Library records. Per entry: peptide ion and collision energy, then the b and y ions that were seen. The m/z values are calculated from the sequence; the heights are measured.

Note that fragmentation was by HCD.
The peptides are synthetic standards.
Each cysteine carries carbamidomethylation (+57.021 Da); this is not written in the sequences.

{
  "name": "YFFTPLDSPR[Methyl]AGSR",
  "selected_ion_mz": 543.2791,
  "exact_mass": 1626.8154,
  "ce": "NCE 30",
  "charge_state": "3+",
  "productMz": [175.119, 311.139, 372.709, 390.210, 430.223, 458.207, 486.765, 535.291, 585.815, 659.349, 732.883, 1069.575],
  "intensity": [0.02, 0.17, 0.27, 0.01, 0.02, 0.02, 0.03, 0.60, 0.33, 1.00, 0.16, 0.01],
  "label": ["y1", "b2", "y7++", "y4", "y8++", "b3", "y9++", "y10++", "y11++", "y12++", "y13++", "y10"]
}

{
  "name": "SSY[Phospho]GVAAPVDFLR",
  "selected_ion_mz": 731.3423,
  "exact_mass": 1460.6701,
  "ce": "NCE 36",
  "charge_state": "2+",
  "productMz": [175.071, 175.119, 288.203, 373.713, 418.101, 435.271, 475.122, 550.298, 574.191, 645.228, 649.367, 746.420, 817.457, 888.494, 987.562, 1044.584, 1287.613],
  "intensity": [0.06, 0.14, 0.04, 0.02, 0.09, 0.34, 0.36, 0.07, 0.03, 0.01, 0.02, 0.97, 0.52, 1.00, 0.12, 0.34, 0.06],
  "label": ["b2", "y1", "y2", "y6++", "b3", "y3", "b4", "y4", "b5", "b6", "y5", "y6", "y7", "y8", "y9", "y10", "y11"]
}

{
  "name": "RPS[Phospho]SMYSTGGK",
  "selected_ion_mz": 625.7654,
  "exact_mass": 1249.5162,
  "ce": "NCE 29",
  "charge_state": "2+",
  "productMz": [147.113, 204.134, 254.161, 261.156, 362.203, 449.235, 612.299, 639.232, 802.295, 830.371, 997.370, 1104.418],
  "intensity": [0.14, 0.17, 1.00, 0.28, 0.18, 0.15, 0.05, 0.04, 0.09, 0.18, 0.26, 0.07],
  "label": ["y1", "y2", "b2", "y3", "y4", "y5", "y6", "b5", "b6", "y8", "y9", "b10"]
}

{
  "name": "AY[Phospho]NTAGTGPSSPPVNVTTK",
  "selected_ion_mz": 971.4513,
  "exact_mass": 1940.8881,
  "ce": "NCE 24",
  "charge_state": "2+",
  "productMz": [147.113, 248.160, 315.074, 349.208, 429.117, 448.277, 530.165, 562.320, 601.202, 658.223, 757.396, 758.441, 759.271, 814.418, 816.292, 855.493, 942.525, 1000.377, 1029.557, 1087.409, 1126.610, 1183.632, 1284.679, 1341.701, 1380.583, 1412.738, 1494.626, 1513.786, 1593.694],
  "intensity": [0.03, 0.08, 0.04, 0.32, 0.12, 0.08, 0.22, 0.15, 0.20, 0.10, 0.04, 0.06, 0.24, 0.12, 0.11, 1.00, 0.19, 0.05, 0.03, 0.16, 0.47, 0.77, 0.22, 0.60, 0.05, 0.18, 0.02, 0.04, 0.07],
  "label": ["y1", "y2", "b2", "y3", "b3", "y4", "b4", "y5", "b5", "b6", "y16++", "y7", "b7", "y17++", "b8", "y8", "y9", "b10", "y10", "b11", "y11", "y12", "y13", "y14", "b14", "y15", "b15", "y16", "b16"]
}

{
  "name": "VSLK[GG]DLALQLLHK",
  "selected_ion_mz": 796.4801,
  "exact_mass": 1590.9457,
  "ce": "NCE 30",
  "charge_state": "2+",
  "productMz": [147.113, 284.172, 397.256, 510.340, 542.330, 638.398, 646.888, 657.357, 703.430, 746.946, 751.482, 822.520, 841.478, 935.604, 954.562, 1050.631, 1292.769],
  "intensity": [0.18, 0.50, 0.23, 0.16, 0.24, 0.16, 0.62, 0.15, 0.68, 0.47, 0.40, 0.54, 0.14, 0.41, 0.13, 1.00, 0.11],
  "label": ["y1", "y2", "y3", "y4", "b4", "y5", "y10++", "b5", "y11++", "y12++", "y6", "y7", "b7", "y8", "b8", "y9", "y10"]
}

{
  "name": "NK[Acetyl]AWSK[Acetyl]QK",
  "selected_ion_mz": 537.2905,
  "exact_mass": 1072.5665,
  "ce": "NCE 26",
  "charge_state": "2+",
  "productMz": [147.113, 275.171, 285.156, 356.193, 445.277, 480.269, 532.309, 542.272, 629.304, 718.388, 789.425, 799.410, 927.468, 959.531],
  "intensity": [0.05, 0.05, 0.82, 0.29, 0.06, 0.14, 0.28, 0.05, 0.01, 0.54, 1.00, 0.05, 0.01, 0.01],
  "label": ["y1", "y2", "b2", "b3", "y3", "y7++", "y4", "b4", "b5", "y5", "y6", "b6", "b7", "y7"]
}

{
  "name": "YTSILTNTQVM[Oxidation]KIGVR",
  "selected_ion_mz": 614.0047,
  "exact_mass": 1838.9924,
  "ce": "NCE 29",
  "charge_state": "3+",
  "productMz": [175.119, 265.118, 274.187, 331.209, 352.150, 444.293, 465.234, 473.779, 524.303, 572.388, 578.318, 581.324, 631.848, 688.390, 719.423, 744.932, 788.448, 793.409, 818.492, 838.972, 946.550, 1047.598, 1161.641, 1262.688, 1375.773],
  "intensity": [0.22, 0.38, 0.02, 0.22, 0.06, 0.10, 0.02, 0.04, 0.08, 0.06, 0.06, 0.22, 0.78, 1.00, 0.10, 0.24, 1.00, 0.04, 0.10, 0.24, 0.08, 0.04, 0.06, 0.08, 0.02],
  "label": ["y1", "b2", "y2", "y3", "b3", "y4", "b4", "y8++", "y9++", "y5", "b5", "y10++", "y11++", "y12++", "y6", "y13++", "y14++", "b7", "y7", "y15++", "y8", "y9", "y10", "y11", "y12"]
}

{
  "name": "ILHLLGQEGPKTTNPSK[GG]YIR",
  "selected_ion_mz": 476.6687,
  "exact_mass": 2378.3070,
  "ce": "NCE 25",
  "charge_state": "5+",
  "productMz": [175.119, 227.175, 288.203, 295.705, 347.206, 364.234, 439.248, 451.266, 473.597, 481.277, 492.604, 496.270, 501.616, 590.402, 597.317, 635.006, 644.375, 672.701, 693.404, 694.898, 738.402, 751.920, 780.436, 802.923, 877.489],
  "intensity": [0.16, 0.08, 0.11, 0.04, 0.17, 0.32, 1.00, 0.51, 0.08, 0.05, 0.09, 0.07, 0.06, 0.05, 0.29, 0.07, 0.10, 0.15, 0.54, 0.23, 0.06, 0.19, 0.19, 0.09, 0.11],
  "label": ["y1", "b2", "y2", "b5++", "y4++", "b3", "y6++", "y3", "y11+++", "b9++", "y12+++", "y7++", "b14+++", "b5", "y9++", "y16+++", "b12++", "y17+++", "y4", "b13++", "y12++", "b14++", "y5", "y13++", "y6"]
}

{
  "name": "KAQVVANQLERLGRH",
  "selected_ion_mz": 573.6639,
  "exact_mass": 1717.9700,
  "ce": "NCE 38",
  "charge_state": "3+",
  "productMz": [110.071, 156.077, 200.139, 312.178, 319.696, 328.198, 369.199, 384.217, 427.266, 440.759, 482.283, 504.789, 526.335, 561.810, 597.329, 619.354, 646.863, 696.397, 704.407, 760.426, 795.945, 1193.650],
  "intensity": [0.44, 0.79, 0.43, 0.05, 0.10, 0.17, 0.10, 0.02, 0.13, 0.03, 0.10, 0.03, 0.05, 0.13, 0.49, 0.08, 0.75, 0.70, 0.03, 0.84, 1.00, 0.02],
  "label": ["immonium H", "y1", "b2", "y2", "y5++", "b3", "y3", "y6++", "b4", "y7++", "y4", "y8++", "b5", "y9++", "y10++", "b11++", "y11++", "y12++", "b13++", "y13++", "y14++", "y10"]
}

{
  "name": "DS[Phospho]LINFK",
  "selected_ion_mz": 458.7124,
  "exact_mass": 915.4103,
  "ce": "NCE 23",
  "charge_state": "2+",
  "productMz": [147.113, 283.033, 294.181, 317.700, 396.117, 408.224, 509.201, 521.308, 623.244, 634.392, 801.391],
  "intensity": [0.09, 0.13, 0.18, 0.01, 0.06, 0.69, 0.03, 1.00, 0.01, 0.27, 0.02],
  "label": ["y1", "b2", "y2", "y5++", "b3", "y3", "b4", "y4", "b5", "y5", "y6"]
}